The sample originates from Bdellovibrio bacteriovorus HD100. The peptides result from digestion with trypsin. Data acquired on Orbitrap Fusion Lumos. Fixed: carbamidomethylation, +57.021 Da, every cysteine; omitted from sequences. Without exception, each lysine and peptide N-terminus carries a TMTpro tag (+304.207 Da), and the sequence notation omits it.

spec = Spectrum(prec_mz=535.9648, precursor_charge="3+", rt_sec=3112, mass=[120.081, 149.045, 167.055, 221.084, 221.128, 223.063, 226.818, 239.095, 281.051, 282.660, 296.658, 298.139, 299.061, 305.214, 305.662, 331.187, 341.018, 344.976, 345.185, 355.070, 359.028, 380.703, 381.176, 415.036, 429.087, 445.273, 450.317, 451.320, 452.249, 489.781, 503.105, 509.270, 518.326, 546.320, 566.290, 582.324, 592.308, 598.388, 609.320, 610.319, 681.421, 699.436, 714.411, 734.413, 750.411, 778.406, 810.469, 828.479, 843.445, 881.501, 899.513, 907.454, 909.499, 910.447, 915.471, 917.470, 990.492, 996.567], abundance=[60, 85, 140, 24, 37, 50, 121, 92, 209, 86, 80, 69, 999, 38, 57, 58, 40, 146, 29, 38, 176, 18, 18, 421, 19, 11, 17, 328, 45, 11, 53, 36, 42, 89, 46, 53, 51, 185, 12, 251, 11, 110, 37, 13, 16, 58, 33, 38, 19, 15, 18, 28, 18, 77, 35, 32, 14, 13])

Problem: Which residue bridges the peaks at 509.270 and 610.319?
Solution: A gap of 101.049 fits threonine (T), residue mass 101.048.

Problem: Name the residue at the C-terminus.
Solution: K = lysine.

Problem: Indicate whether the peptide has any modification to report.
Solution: Yes - oxidation on M1.

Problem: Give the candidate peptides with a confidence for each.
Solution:
1. M[+15.9949]GTPAETFK, probability 99%

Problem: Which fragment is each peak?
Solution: y_1 (451.320) | y_2 (598.388) | y_3 (699.436) | y_4 (828.479) | y_5 (899.513) | y_6 (996.567) | b_1 (452.249) | b_2 (509.270) | b_3 (610.319) | b_5 (778.406) | b_6 (907.454) | y_3-H2O (681.421) | y_4-H2O (810.469) | y_5-H2O (881.501) | y_6-H2O++ (489.781) | b_2-CH4SO (445.273) | b_3-CH4SO (546.320) | b_3-H2O (592.308) | b_5-CH4SO (714.411) | b_7-H2O (990.492) | a_3 (582.324) | a_5 (750.411) | internal PAE (298.139) | Imm-F (120.081) | cleaved tag (305.214)

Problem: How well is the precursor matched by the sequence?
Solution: Theoretical m/z 535.9649; mass error -0.2 ppm.

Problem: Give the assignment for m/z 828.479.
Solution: What appears at m/z 828.479 is y_4, namely the last 4 residues (ETFK), charge 1+.

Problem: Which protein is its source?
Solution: ABC-type Dipeptide transport protein, periplasmic (dppA, Q6MQU9), residues 519 to 527.

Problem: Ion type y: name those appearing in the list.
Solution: y1, y2, y3, y4, y5 and y6.